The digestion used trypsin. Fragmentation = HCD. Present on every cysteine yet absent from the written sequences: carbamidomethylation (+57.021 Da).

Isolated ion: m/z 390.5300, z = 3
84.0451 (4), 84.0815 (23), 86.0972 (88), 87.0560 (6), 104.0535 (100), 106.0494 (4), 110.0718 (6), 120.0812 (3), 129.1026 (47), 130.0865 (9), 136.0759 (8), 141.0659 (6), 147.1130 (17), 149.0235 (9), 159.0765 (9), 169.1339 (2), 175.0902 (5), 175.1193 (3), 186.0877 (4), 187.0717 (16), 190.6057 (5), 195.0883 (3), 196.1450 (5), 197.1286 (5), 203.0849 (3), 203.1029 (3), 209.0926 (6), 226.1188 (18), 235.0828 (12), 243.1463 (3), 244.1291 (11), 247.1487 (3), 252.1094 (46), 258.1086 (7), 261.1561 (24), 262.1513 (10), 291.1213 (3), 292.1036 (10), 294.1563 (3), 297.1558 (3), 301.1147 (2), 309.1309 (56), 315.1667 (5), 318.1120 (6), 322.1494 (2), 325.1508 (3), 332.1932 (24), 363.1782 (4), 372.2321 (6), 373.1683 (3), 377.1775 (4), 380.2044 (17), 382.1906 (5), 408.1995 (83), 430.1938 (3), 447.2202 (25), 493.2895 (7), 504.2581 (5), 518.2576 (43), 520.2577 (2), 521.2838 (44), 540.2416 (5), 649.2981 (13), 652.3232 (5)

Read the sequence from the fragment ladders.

Precursor neutral mass is 1168.568 Da (m/z 390.5300, charge state 3+).

Reading from the C-terminal end, the y series starts at water plus a proton (19.018):
y1 147.1130: +128.0952 = K
y2 261.1561: +114.0431 = N
y3 332.1932: +71.0371 = A
y4 447.2202: +115.0270 = D
y5 518.2576: +71.0374 = A
y6 649.2981: +131.0405 = M
The gap from the last y ion to the whole peptide (MH+) is 520.28, which corresponds to an open gap

For the b series, read from the N-terminus and start from a proton (1.007):
b2 252.1094: +251.1021 = a gap, perhaps H + N
b3 309.1309: +57.0215 = G
b4 408.1995: +99.0686 = V
b5 521.2838: +113.0843 = L/I
b6 652.3232: +131.0394 = M

Combined: [251.1021 Da]GVLMADANK. These steps give only the mass of each gap. I and L are not distinguished.

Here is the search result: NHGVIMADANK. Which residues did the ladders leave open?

Gap 251.1021 -> NH (251.102)
The peptide's calculated mass is 1168.566 Da.

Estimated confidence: high
Assignments: 84.0815 -> imm. K-NH3, 86.0972 -> imm. L/I, 87.0560 -> a1, 104.0535 -> imm. M, 110.0718 -> imm. H, 129.1026 -> y1-H2O, 130.0865 -> y1-NH3, 147.1130 -> y1, 159.0765 -> int(AD-CO), 175.0902 -> int(MA-CO), 186.0877 -> int(AN), 187.0717 -> int(AD), 195.0883 -> int(HG), 203.0849 -> int(MA), 235.0828 -> b2-NH3, 243.1463 -> y2-H2O, 244.1291 -> y2-NH3, 252.1094 -> b2, 258.1086 -> int(ADA), 261.1561 -> y2, 291.1213 -> b3-H2O, 292.1036 -> b3-NH3, 294.1563 -> int(HGV), 301.1147 -> int(DAN), 309.1309 -> b3, 315.1667 -> y3-NH3, 318.1120 -> int(MAD), 325.1508 -> y6++, 332.1932 -> y3, 380.2044 -> a4, 408.1995 -> b4, 430.1938 -> y4-NH3, 447.2202 -> y4, 493.2895 -> a5, 504.2581 -> b5-NH3, 518.2576 -> y5, 521.2838 -> b5, 649.2981 -> y6, 652.3232 -> b6